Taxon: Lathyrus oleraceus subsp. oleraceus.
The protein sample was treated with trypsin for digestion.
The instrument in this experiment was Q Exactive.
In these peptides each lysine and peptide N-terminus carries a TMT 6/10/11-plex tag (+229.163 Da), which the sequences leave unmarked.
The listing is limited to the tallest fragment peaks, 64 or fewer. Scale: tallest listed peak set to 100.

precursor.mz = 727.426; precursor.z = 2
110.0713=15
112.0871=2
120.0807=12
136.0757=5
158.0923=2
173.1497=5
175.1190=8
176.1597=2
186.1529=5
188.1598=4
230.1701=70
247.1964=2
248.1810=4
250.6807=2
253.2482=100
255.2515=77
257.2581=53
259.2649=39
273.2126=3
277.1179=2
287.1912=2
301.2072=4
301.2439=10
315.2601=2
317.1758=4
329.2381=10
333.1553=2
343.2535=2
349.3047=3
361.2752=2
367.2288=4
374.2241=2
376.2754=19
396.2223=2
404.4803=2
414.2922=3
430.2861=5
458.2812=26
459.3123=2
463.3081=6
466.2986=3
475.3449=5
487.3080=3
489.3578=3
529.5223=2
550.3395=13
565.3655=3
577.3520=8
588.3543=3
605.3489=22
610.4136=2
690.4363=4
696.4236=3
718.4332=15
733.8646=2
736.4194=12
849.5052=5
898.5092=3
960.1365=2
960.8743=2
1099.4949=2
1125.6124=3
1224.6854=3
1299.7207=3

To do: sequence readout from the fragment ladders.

The precursor ion (m/z 727.426, charge 2+) has a neutral mass of 1452.837 Da.

With water plus a proton (19.018) as the starting point, the y ladder from the C-terminus reads:
y1 376.2754: +357.2576 = K(+229.16)
y2 463.3081: +87.0327 = S
y3 550.3395: +87.0314 = S
y4 736.4194: +186.0799 = W
y5 849.5052: +113.0858 = L/I
y7 1125.6124: +276.1072 = a gap that fits E + F (order open)
Last y ion to MH+: 328.23 = V with the terminal +229.16

From a start of one proton (1.007), the b ions read from the N-terminal end:
b1 329.2381: +328.2308 = V with the terminal +229.16
b2 458.2812: +129.0431 = E
b3 605.3489: +147.0677 = F
b4 718.4332: +113.0843 = L/I

Answer: the peptide is VEFLWSSK, with calculated mass 1452.838 Da. The masses do not tell L from I, so that choice is not read from the ladders.

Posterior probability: 99%
Explained peaks:
| m/z | ion |
|---|---|
| 376.2754 | y1 |
| 463.3081 | y2 |
| 550.3395 | y3 |
| 736.4194 | y4 |
| 849.5052 | y5 |
| 1125.6124 | y7 |
| 329.2381 | b1 |
| 458.2812 | b2 |
| 605.3489 | b3 |
| 718.4332 | b4 |
| 301.2439 | a1 |
| 430.2861 | a2 |
| 577.3520 | a3 |
| 690.4363 | a4 |
| 120.0807 | F immonium |
| 230.1701 | intact tag |